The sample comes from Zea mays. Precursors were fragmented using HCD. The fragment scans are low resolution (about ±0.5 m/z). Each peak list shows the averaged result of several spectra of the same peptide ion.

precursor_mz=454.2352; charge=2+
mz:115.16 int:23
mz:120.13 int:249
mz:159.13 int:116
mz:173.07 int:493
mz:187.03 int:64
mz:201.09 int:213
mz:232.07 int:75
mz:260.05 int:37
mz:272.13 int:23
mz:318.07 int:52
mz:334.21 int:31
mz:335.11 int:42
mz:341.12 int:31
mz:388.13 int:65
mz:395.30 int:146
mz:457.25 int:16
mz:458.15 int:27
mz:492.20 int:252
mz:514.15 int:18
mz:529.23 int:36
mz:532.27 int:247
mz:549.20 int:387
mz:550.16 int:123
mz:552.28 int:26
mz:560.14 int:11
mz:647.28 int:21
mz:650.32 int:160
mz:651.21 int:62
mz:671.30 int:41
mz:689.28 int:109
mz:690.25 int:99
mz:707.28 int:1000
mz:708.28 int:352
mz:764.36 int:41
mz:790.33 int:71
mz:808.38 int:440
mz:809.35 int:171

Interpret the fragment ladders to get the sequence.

Neutral mass 906.456 Da (precursor m/z 454.2352, 2+).

y series, read from the C-terminus, starting from water plus a proton (19.018):
y2 232.07: +213.05 = a gap (could be G + R, or N + V, in either order)
y3 395.30: +163.23 = Y
y4 492.20: +96.90 = P
y5 549.20: +57.00 = G
y6 650.32: +101.12 = T
y7 707.28: +56.96 = G
y8 808.38: +101.10 = T
Gap from the last y ion to MH+: 99.08 = V

Reading, N- to C-terminus: VTGTGPY<gap 213.05> (unresolved stretches are given as masses).

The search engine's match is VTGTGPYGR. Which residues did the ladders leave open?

GR accounts for the 213.05 gap (calc. 213.123).
Calculated mass 906.456 Da; observed 906.456 Da.

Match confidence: 0.99
Explained peaks: y2 232.07 | y3 395.30 | y4 492.20 | y5 549.20 | y6 650.32 | y7 707.28 | y8 808.38 | b2 201.09 | y5-NH3 532.27 | y7-H2O 689.28 | y8-H2O 790.33 | b4-H2O 341.12 | a2 173.07 | a5 388.13 | y5 isotope 550.16 | y6 isotope 651.21 | y7 isotope 708.28 | y8 isotope 809.35